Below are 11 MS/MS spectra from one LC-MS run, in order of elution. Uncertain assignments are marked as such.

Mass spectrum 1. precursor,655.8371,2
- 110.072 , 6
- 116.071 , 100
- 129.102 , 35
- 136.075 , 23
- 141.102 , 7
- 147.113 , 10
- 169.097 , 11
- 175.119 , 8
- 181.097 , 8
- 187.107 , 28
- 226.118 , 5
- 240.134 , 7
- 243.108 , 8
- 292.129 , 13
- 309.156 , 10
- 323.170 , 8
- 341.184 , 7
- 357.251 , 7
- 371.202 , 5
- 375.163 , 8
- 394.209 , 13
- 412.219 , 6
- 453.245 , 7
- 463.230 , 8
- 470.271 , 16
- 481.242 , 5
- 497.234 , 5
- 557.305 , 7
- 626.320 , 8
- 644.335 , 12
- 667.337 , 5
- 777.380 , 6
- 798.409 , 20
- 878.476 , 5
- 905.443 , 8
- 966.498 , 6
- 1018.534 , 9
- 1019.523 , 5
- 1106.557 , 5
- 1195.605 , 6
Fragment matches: 116.071: y1, 187.107: y2, 667.337: y8, 371.202: b3, 470.271: b4, 557.305: b5, 644.335: b6, 798.409: b8, 966.498: b10, 1195.605: b13, 169.097: y2-18, 226.118: b2-17, 453.245: b4-17, 626.320: b6-18, 1019.523: b11-18, 1106.557: b12-18, 240.134: int. PAA, 243.108: int. NQ, 323.170: int. PGPA, 394.209: int. PGPAA, 481.242: int. PGPAAS
Best hit: KNQVSSPGPAASAP [99%]
Precursor mass error: -2.3 ppm; Share of listed intensity explained: 61%; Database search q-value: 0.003

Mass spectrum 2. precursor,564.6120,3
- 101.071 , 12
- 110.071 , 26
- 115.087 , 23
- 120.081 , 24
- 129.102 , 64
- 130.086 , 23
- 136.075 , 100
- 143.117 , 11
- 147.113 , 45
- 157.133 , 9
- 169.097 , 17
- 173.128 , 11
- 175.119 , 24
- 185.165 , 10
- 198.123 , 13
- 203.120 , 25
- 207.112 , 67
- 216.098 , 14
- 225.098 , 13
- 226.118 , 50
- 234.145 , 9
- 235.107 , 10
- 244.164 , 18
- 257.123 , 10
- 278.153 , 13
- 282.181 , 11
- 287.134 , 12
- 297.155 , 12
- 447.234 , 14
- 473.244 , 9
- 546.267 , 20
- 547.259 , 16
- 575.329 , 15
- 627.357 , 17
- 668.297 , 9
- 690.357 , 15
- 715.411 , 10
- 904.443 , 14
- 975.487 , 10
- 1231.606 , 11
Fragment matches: 147.113: y1, 447.234: y4, 575.329: y5, 690.357: y6, 904.443: y8, 975.487: y9, 1231.606: y12, 235.107: b2, 129.102: y1-18, 130.086: y1-17, 207.112: a2, 257.123: int. QAG, 297.155: int. PQA, 101.071: immonium Q, 136.075: immonium Y
Best hit: AYPQAGQADVDKGGWK with an M+1 precursor [99%]
Share of listed intensity explained: 51%; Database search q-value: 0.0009

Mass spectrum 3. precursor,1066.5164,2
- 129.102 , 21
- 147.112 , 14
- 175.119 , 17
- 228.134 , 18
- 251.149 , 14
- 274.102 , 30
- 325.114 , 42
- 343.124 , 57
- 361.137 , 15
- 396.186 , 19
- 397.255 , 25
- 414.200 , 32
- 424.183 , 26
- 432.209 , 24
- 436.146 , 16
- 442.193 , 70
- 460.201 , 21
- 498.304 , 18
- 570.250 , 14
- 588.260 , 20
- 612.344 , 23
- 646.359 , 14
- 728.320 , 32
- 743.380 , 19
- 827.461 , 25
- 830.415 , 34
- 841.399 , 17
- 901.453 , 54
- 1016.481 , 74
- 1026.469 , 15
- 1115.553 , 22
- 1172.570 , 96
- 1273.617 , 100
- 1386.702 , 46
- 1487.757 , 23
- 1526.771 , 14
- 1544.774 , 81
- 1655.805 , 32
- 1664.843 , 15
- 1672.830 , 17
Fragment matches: 147.112: y1, 397.255: y3, 498.304: y4, 612.344: y5, 743.380: y6, 830.415: y7, 901.453: y8, 1016.481: y9, 1115.553: y10, 1172.570: y11, 1273.617: y12, 1386.702: y13, 1487.757: y14, 1544.774: y15, 1672.830: y16, 274.102: b3, 361.137: b4, 460.201: b5, 588.260: b6, 129.102: y1-18, 1526.771: y15-18, 1655.805: y16-17, 343.124: b4-18, 442.193: b5-18, 570.250: b6-18, 728.320: b8-18, 841.399: b9-18, 432.209: a5, 228.134: int. VQ, 251.149: int. HL
Best hit: N(+0.98)GTSVQGTLTGVDASMNTHLK [98%]
Precursor mass error: -1.5 ppm; Share of listed intensity explained: 83%; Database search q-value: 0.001

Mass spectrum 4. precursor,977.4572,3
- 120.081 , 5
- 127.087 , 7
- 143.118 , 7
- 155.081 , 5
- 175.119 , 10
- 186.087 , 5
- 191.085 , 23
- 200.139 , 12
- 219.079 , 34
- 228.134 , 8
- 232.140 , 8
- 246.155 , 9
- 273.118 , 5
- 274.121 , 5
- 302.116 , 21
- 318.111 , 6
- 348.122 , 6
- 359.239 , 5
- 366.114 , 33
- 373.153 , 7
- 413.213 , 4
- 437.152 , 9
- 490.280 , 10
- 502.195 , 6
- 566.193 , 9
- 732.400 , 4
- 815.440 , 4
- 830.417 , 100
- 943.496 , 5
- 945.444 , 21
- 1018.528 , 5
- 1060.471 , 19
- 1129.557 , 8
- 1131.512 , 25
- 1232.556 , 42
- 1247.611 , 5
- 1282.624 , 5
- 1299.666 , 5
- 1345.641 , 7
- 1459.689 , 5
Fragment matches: 175.119: y1, 246.155: y2, 359.239: y3, 490.280: y4, 830.417: y7, 945.444: y8, 1060.471: y9, 1131.512: y10, 1232.556: y11, 1345.641: y12, 1459.689: y13, 219.079: b2, 155.081: b2-64, 1247.611: b12-64, 191.085: a2, 186.087: int. GQ, 200.139: int. NI-28, 228.134: int. NI, 273.118: int. SAN, 120.081: immonium F
Best hit: M(+15.99)AMTETGQGKLFSANITADDPNEMIAR with an M+2 precursor [85%] or other [15%]
Share of listed intensity explained: 68%; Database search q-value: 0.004

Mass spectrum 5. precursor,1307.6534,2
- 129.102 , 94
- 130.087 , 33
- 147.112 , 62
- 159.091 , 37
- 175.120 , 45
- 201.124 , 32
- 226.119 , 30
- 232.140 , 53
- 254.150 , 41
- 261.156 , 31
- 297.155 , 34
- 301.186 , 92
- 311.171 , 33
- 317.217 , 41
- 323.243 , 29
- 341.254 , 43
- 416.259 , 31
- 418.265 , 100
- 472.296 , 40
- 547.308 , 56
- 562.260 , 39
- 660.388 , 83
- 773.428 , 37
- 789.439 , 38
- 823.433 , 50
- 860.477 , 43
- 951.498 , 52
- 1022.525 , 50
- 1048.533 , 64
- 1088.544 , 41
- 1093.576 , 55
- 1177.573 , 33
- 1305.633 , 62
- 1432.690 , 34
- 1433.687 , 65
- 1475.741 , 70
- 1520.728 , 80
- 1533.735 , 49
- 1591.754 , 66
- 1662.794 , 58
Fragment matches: 147.112: y1, 317.217: y3, 418.265: y4, 547.308: y5, 660.388: y6, 789.439: y7, 860.477: y8, 1048.533: y10, 1177.573: y11, 1305.633: y13, 1433.687: y15, 1520.728: y16, 1591.754: y17, 1662.794: y18, 341.254: b3, 472.296: b4, 823.433: b7, 951.498: b8, 1022.525: b9, 1093.576: b10, 129.102: y1-18, 130.087: y1-17, 323.243: b3-18
Best hit: KVIMSTYQAASGAGAEGMAELETGIK with an M+1 precursor [99%]
Share of listed intensity explained: 64%; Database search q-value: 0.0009

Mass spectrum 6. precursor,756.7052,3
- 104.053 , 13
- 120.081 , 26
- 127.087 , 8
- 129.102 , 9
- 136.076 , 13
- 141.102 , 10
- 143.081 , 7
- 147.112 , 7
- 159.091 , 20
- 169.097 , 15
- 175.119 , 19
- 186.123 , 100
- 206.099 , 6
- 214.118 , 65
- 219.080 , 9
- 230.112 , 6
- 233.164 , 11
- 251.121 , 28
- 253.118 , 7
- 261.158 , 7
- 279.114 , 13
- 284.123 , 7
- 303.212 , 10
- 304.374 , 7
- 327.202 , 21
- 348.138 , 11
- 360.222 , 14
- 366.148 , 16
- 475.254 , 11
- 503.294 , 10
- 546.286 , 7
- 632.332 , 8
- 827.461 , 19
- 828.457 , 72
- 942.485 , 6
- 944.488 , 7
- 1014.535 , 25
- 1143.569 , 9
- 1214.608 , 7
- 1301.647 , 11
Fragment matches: 175.119: y1, 303.212: y2, 503.294: y4, 828.457: y7, 1014.535: y8, 1143.569: y9, 1214.608: y10, 1301.647: y11, 214.118: b2, 327.202: b3, 632.332: b6, 186.123: a2, 233.164: int. IF-28, 261.158: int. IF, 120.081: immonium F, 136.076: immonium Y, 159.091: immonium W
Best hit: NVIFTGN(+0.98)GYSAEWPVEAEKR [75%] or NVIFTGNGYSAEWPVEAEKR with an M+1 precursor [15%]
The 1 Da shift has two readings: isotope or deamidation.

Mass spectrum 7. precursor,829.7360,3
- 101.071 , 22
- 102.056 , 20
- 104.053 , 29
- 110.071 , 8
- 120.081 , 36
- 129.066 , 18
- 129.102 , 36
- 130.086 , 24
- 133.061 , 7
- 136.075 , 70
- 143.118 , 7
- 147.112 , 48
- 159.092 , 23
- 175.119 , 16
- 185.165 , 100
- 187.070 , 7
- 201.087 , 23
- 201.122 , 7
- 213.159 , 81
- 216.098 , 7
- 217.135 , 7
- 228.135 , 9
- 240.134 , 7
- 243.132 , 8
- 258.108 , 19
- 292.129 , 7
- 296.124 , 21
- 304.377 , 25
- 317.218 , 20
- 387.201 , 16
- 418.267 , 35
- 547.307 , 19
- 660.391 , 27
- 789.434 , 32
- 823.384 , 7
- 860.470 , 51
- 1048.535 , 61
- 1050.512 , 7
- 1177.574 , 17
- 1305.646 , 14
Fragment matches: 147.112: y1, 317.218: y3, 418.267: y4, 547.307: y5, 660.391: y6, 789.434: y7, 860.470: y8, 1048.535: y10, 1177.574: y11, 213.159: b2, 129.102: y1-18, 130.086: y1-17, 201.122: y4-17^2+, 185.165: a2, 129.066: int. GA, 187.070: int. EG, 201.087: int. AE, 216.098: int. ASG, 243.132: int. EL, 258.108: int. GAE, 292.129: int. YQ, 101.071: immonium Q, 102.056: immonium E, 104.053: immonium M, 136.075: immonium Y
Best hit: VIMSTYQAASGAGAEGMAELETGIK with an M+2 precursor [85%] or VIMSTYQ(+0.98)AASGAGAEGMAELETGIK with an M+1 precursor [5%]
The 1 Da shift has two readings: isotope or deamidation.
Share of listed intensity explained: 79%; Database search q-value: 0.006

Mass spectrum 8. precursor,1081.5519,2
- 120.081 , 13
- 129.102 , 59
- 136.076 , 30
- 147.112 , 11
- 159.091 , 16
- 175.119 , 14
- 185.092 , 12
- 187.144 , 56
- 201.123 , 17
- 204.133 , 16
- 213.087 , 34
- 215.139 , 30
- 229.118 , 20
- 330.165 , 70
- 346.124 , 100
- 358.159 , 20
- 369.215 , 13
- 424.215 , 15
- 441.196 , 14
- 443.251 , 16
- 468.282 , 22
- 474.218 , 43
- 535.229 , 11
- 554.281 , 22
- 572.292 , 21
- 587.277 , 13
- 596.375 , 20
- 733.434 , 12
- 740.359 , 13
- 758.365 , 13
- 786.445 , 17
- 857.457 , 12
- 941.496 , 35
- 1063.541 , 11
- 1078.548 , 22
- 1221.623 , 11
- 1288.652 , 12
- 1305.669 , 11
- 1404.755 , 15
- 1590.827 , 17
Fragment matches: 346.124: y3, 474.218: y4, 941.496: y9, 1078.548: y10, 1305.669: y12, 1404.755: y13, 1590.827: y14, 215.139: b2, 330.165: b3, 443.251: b4, 572.292: b5, 758.365: b6, 1221.623: b10, 1288.652: y12-17, 554.281: b5-18, 740.359: b6-18, 187.144: a2, 185.092: int. PD-28, 201.123: int. ID-28, 213.087: int. PD, 229.118: int. ID, 358.159: int. DLE, 369.215: int. PTGL, 468.282: int. PTGLV, 596.375: int. PTGLVK, 159.091: immonium W
Best hit: TIDLEWVQVHPTGLVKPDD [90%]
Precursor mass error: -7.5 ppm; Share of listed intensity explained: 73%; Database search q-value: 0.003

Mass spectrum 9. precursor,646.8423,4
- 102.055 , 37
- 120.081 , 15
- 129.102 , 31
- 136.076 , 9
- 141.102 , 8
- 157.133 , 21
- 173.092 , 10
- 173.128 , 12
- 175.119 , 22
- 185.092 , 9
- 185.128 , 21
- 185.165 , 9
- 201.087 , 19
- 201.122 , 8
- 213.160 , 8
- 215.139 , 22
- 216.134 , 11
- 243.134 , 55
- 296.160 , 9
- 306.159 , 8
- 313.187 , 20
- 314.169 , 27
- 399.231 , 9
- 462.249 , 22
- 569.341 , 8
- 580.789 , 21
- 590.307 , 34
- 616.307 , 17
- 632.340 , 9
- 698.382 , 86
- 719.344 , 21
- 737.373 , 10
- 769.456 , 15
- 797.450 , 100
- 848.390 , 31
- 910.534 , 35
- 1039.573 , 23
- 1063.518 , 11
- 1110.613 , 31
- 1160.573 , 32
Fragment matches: 175.119: y1, 306.159: y2, 462.249: y4, 590.307: y6, 719.344: y7, 848.390: y8, 1160.573: y11, 580.789: y11^2+, 616.307: y12^2+, 737.373: y14^2+, 399.231: b3, 569.341: b5, 698.382: b6, 797.450: b7, 910.534: b8, 1039.573: b9, 1110.613: b10, 769.456: a7, 157.133: int. AL-28, 173.092: int. EA-28, 185.092: int. AP(+15.99), 185.128: int. AL, 185.165: int. VL-28, 201.087: int. EA, 213.160: int. VL, 215.139: int. LE-28, 243.134: int. LE, 296.160: int. LEA-18, 313.187: int. P(+15.99)AK, 314.169: int. LEA, 102.055: immonium E
Best hit: RLELGEVLEALEAP(+15.99)AKEEGAGVMR with an M+1 precursor [99%]
Share of listed intensity explained: 87%

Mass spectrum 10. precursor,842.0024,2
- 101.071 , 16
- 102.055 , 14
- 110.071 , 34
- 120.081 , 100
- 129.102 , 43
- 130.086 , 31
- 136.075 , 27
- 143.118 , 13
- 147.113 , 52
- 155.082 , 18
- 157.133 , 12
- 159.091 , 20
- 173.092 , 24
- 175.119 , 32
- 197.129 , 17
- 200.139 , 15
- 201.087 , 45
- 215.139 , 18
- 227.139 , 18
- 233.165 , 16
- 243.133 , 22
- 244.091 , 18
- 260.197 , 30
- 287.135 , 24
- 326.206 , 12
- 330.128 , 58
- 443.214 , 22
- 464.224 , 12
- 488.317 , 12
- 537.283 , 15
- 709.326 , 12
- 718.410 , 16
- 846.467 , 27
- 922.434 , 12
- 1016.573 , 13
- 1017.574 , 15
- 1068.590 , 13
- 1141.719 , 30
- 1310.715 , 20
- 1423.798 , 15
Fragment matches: 147.113: y1, 260.197: y2, 1141.719: y10, 201.087: b2, 330.128: b3, 443.214: b4, 1068.590: b10, 1310.715: b12, 1423.798: b13, 129.102: y1-18, 130.086: y1-17, 173.092: a2, 102.055: immonium E
Best hit: AEELVAVE(+14.02)K(+14.02)AIEIIK [70%] or AEELVAVE(+14.02)KAIE(+14.02)IIK [5%] or AEELVAVEK(+14.02)AIE(+14.02)IIK [5%] or other [20%]
Too few site-determining ions to place the modification firmly.

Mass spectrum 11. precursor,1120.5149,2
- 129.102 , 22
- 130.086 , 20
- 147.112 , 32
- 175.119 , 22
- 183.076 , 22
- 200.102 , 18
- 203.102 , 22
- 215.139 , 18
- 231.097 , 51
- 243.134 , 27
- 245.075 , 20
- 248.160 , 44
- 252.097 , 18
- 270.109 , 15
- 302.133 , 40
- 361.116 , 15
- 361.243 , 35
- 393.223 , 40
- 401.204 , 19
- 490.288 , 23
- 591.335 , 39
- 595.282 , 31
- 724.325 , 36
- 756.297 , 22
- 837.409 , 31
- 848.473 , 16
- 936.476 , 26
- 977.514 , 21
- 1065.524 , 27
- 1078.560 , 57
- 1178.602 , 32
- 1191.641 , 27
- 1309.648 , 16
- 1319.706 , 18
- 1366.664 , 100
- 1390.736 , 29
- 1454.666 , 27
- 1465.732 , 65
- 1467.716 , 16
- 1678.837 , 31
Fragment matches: 175.119: y1, 393.223: y3, 595.282: y5, 724.325: y6, 837.409: y7, 936.476: y8, 1065.524: y9, 1178.602: y10, 1309.648: y11, 1366.664: y12, 1465.732: y13, 1678.837: y16, 361.116: b4, 756.297: b9-18, 215.139: int. LE-28, 243.134: int. LE, 245.075: int. DE
Best hit: GMGDEAGGVVGMLEVIESDFAR with an M+1 precursor [90%]
Share of listed intensity explained: 47%; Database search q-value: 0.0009

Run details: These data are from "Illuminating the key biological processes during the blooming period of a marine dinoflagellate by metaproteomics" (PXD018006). The sample derives from Prorocentrum donghaiense. Conditions of this sample: material: cells (field phytoplankton); setting: coastal sea, dinoflagellate bloom area; extract: tryptic peptides, high-pH reversed-phase fraction. The protease used was trypsin. Spectra from Q Exactive HF, fragmentation method HCD.